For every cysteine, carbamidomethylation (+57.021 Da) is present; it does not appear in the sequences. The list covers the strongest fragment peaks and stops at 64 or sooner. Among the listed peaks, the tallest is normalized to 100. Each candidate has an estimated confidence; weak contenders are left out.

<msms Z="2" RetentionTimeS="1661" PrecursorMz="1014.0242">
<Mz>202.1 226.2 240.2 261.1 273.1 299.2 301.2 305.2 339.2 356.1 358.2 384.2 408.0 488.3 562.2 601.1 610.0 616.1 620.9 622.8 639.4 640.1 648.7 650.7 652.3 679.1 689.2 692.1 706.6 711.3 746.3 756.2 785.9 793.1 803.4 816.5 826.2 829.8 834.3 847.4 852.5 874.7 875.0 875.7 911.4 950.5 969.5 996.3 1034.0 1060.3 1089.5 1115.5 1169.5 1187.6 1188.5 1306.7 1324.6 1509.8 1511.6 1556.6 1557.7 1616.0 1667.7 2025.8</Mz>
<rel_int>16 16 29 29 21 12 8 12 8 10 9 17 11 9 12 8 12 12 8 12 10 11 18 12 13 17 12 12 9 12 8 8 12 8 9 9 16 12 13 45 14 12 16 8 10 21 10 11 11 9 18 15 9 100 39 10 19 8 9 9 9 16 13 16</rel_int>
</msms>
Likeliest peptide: SGGVTFAARPQDHSQKVNK (secure)
Molecular formula: C86H139N29O28
Explained intensity: 35%
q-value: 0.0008
Protein match: Large ribosomal subunit protein uL4 (rplD, P60725)
Protein's organism: Escherichia coli
Annotation:
202.1: b3
261.1: y2
273.1: a4
301.2: b4
384.2: b5-H2O
488.3: y4
847.4: b9
1169.5: b12-H2O
1187.6: b12
1188.5: b12 13C
1306.7: b13-H2O
1324.6: b13
1667.7: b16

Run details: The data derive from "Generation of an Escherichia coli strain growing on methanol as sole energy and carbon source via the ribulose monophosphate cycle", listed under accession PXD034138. In terms of species, the sample is from Escherichia coli. The study compares the proteome of an ancestral methanol-dependent Escherichia coli strain (BW25113 ΔfrmA ΔtpiA expressing mdh, hps and phi) grown on methanol plus pyruvate with that of an evolved synthetic methylotroph grown on methanol alone. Five biological replicate cultures per strain were harvested at mid-exponential phase and analysed by label-free proteomics. Sample details: material: cells. Protease for the digest: trypsin. Instrument used: Orbitrap Fusion Lumos. Low-resolution MS/MS; allow 0.5 m/z on fragment masses.